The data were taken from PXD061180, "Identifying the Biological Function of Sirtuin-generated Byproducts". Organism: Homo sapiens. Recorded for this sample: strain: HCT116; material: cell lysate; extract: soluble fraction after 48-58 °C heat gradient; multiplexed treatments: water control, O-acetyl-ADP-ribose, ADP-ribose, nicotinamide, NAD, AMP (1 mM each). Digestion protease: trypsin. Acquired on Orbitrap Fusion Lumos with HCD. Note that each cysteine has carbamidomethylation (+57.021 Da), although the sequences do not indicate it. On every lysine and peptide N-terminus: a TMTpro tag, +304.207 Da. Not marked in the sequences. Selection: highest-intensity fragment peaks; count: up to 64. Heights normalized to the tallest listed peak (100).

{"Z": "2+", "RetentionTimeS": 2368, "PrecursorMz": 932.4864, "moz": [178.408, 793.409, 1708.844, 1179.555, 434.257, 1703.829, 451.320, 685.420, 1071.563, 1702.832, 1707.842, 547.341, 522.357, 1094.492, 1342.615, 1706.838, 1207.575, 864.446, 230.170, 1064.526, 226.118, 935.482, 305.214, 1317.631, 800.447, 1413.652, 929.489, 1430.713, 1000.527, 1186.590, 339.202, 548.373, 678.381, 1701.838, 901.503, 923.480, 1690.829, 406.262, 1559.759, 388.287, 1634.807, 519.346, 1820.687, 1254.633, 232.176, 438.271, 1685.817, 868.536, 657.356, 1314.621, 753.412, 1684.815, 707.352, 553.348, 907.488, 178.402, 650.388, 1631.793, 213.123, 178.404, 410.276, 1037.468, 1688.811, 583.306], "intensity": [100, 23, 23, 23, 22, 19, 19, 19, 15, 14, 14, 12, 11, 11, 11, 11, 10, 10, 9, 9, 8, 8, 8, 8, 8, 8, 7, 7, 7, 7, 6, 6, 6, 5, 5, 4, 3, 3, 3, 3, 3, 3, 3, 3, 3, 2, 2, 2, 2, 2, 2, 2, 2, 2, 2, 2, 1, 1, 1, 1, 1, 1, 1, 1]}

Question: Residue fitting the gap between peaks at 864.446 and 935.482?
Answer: Observed difference: 71.036. Matching residue: alanine (A). Residue mass: 71.037.

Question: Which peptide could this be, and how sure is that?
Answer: EIMDAAEDYAK
Certainty: 0.99

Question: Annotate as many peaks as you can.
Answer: 305.214 is intact tag | 406.262 is a1+ | 434.257 is b1+ | 451.320 is y1+ | 519.346 is a2+ | 522.357 is y2+ | 547.341 is b2+ | 650.388 is a3+ | 678.381 is b3+ | 685.420 is y3+ | 707.352 is y10-NH3++ | 793.409 is b4+ | 800.447 is y4+ | 864.446 is b5+ | 907.488 is a6+ | 923.480 is precursor-H2O++ | 929.489 is y5+ | 935.482 is b6+ | 1000.527 is y6+ | 1064.526 is b7+ | 1071.563 is y7+ | 1179.555 is b8+ | 1186.590 is y8+ | 1314.621 is a9+ | 1317.631 is y9+ | 1342.615 is b9+ | 1413.652 is b10+ | 1430.713 is y10+

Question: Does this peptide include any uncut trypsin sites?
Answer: Count: 0.

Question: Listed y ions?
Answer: y1, y2, y3, y4, y5, y6, y7, y8, y9 and y10.

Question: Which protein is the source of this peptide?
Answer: Aspartate--tRNA ligase, cytoplasmic (DARS1, P14868), residues 16 to 26.